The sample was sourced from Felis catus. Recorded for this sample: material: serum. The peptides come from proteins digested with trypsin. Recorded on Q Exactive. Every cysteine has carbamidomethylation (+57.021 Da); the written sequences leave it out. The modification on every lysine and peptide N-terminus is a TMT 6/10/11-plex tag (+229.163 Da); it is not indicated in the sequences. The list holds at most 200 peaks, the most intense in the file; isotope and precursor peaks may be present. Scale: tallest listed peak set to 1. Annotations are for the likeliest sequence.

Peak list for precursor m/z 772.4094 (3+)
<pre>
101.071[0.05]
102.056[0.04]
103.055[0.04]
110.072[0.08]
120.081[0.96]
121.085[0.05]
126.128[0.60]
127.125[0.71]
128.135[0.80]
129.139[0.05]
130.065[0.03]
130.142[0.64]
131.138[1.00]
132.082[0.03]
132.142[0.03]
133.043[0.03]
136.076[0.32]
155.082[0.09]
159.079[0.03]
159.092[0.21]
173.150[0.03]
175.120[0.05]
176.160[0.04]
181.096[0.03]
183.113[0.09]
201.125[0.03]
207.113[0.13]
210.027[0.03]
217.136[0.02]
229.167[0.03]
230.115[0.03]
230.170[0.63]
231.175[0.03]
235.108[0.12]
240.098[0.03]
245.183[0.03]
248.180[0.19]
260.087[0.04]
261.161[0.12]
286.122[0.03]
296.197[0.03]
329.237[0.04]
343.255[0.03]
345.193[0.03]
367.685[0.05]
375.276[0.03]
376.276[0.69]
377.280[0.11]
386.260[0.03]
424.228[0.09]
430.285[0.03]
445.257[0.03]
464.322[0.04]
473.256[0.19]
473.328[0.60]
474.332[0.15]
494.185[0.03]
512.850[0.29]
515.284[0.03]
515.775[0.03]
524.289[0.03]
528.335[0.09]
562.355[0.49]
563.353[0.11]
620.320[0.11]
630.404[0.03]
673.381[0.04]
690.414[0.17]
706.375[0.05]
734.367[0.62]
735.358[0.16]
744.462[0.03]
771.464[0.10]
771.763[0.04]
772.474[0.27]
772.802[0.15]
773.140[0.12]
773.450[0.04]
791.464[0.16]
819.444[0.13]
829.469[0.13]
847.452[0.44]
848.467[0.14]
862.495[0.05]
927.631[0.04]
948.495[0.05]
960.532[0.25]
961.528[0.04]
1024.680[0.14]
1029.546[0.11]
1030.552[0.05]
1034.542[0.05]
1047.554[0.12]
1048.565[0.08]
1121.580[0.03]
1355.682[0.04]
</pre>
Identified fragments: 131.138 [reporter ion] | 120.081 [Imm-F] | 128.135 [reporter ion] | 127.125 [reporter ion] | 376.276 [y1] | 130.142 [reporter ion] | 230.170 [cleaved tag] | 734.367 [b4] | 126.128 [reporter ion] | 562.355 [y2] | 847.452 [b5] | 960.532 [b6] | 159.092 [Imm-W] | 473.256 [b2] | 690.414 [y3] | 791.464 [y4] | 207.113 [SF-CO internal] | 1047.554 [b7] | 235.108 [SF internal] | 620.320 [b3] | 1029.546 [b7-H2O] | 377.280 [y1 isotope] | 183.113 [IS-H2O internal] | 1048.565 [b7 isotope] | 101.071 [Imm-Q] | 1030.552 [b7-H2O isotope] | 129.139 [reporter ion] | 862.495 [y5] | 1034.542 [y7] | 121.085 [Imm-F isotope] | 706.375 [a4] | 961.528 [b6 isotope] | 1355.682 [y10] | 673.381 [y3-NH3] | 260.087 [SGD internal] | 773.450 [y4-H2O] | 201.125 [IS internal] | 1121.580 [y8] | 445.257 [a2] | 230.115 [TQ internal] | 231.175 [cleaved tag isotope] | 132.142 [reporter ion isotope] | 345.193 [b1]
Peptide call: DQFNLISFSGDATQWK - 99%
Modified residues: only the fixed ones; Backbone bonds with an ion: 14 of 15; Taxon: Felis catus